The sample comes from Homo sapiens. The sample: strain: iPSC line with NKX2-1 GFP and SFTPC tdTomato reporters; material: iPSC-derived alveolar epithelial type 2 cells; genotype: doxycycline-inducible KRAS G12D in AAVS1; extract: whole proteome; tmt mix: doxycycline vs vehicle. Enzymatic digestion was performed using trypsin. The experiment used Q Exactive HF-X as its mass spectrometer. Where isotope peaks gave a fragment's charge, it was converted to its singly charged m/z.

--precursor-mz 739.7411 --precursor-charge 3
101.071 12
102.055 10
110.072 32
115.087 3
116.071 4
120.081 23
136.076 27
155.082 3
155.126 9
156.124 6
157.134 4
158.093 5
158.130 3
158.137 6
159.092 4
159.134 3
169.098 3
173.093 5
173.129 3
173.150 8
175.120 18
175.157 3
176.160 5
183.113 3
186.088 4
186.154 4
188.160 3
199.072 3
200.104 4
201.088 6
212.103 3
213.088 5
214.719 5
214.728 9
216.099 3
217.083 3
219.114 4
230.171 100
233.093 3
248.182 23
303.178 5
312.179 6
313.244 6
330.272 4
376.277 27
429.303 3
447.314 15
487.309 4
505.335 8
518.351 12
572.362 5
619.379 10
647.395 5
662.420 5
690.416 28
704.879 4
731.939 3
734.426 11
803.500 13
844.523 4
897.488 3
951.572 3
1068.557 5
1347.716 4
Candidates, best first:
1. K(tmt)FNALFAQGNYSEAAK(tmt) (0.90)
2. (tmt)-KFNALFAQGNYSEAAK(tmt) (0.10)
Mods: a TMT 6/10/11-plex tag on K1 and a TMT 6/10/11-plex tag on K16; Precursor mass error: +0.9 ppm; Intensity explained: 56%; From protein: Clathrin heavy chain 1 (CLTC, Q00610); Protein positions: 367-382; Organism: Homo sapiens; Neutral mass: 2216.201 Da
What each peak is (top candidate):
376.277	y1
447.314	y2
518.351	y3
647.395	y4
734.426	y5
897.488	y6
1068.557	y8
505.335	b2
619.379	b3
690.416	b4
803.500	b5
429.303	y2-H2O
330.272	a1
662.420	a4
101.071	imm(Q)
102.055	imm(E)
120.081	imm(F)
136.076	imm(Y)
230.171	cleaved tag